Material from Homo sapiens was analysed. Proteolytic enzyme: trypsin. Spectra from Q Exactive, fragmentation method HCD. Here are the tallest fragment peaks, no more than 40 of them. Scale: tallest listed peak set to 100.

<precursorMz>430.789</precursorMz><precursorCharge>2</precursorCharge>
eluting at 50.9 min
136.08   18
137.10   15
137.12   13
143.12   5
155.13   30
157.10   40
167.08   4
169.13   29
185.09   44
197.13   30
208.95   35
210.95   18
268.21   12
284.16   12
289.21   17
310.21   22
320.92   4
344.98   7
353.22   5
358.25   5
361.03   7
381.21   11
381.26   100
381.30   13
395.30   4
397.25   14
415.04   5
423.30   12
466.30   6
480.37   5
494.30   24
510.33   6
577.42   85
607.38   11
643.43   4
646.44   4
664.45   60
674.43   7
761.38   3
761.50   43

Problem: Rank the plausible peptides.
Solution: VPSPVLIK(+8.01) (0.99)

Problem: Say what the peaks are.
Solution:
  381.26 y7^2
  577.42 y5
  664.45 y6
  185.09 int PS
  761.50 y7
  157.10 int PS-CO
  197.13 b2
  155.13 y1
  169.13 a2
  494.30 int PSPVL
  310.21 int PVL
  289.21 y5^2
  397.25 int SPVL
  137.12 y1-H2O
  381.30 y3
  284.16 b3
  268.21 y2
  423.30 int PVLI
  607.38 int PSPVLI
  381.21 b4
  353.22 a4
  480.37 y4
  646.44 y6-H2O
  167.08 int PS-H2O

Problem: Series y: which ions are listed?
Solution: y1, y2, y3, y4, y5, y6 and y7.

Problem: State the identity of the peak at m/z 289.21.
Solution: The ion at m/z 289.21 is y5^2, corresponding to the last 5 residues (PVLIK), charge 2+.